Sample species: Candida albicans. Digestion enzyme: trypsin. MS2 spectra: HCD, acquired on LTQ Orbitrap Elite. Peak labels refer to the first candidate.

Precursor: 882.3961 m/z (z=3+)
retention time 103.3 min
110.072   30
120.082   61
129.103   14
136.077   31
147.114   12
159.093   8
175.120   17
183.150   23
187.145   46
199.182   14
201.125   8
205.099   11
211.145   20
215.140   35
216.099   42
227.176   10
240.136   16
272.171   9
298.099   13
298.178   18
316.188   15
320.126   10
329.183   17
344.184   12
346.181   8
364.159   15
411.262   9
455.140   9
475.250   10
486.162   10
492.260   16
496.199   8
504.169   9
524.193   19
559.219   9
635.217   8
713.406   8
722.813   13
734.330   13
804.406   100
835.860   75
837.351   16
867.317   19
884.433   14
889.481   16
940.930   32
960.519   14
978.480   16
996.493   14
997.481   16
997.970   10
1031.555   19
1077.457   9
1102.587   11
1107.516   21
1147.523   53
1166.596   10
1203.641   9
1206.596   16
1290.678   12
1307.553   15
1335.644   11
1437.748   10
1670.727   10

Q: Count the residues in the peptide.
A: It contains 23 residues.

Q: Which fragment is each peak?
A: 110.07 is imm(H) | 120.08 is imm(F) | 136.08 is imm(Y) | 175.12 is y1 | 183.15 is int IP-CO | 205.10 is b2 | 211.15 is int IP | 216.10 is int TN | 298.10 is int HC[Carbamidomethyl] | 320.13 is b3 | 492.26 is y4 | 524.19 is int PEHC[Carbamidomethyl] | 635.22 is b6-NH3 | 722.81 is y12++ | 734.33 is int PIPEHC[Carbamidomethyl] | 804.41 is y7 | 835.86 is y14++ | 940.93 is y16++ | 997.48 is y17++ | 1077.46 is b19++ | 1147.52 is y10 | 1307.55 is y11 | 1670.73 is y14

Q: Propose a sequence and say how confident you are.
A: FGDNSMIPIPEHC[Carbamidomethyl]PMDPTNPYGR, 0.99

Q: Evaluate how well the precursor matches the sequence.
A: Calc. m/z 882.3909, error +5.9 ppm.

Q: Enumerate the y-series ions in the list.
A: y1, y4, y7, y10, y11, y12, y14, y16 and y17.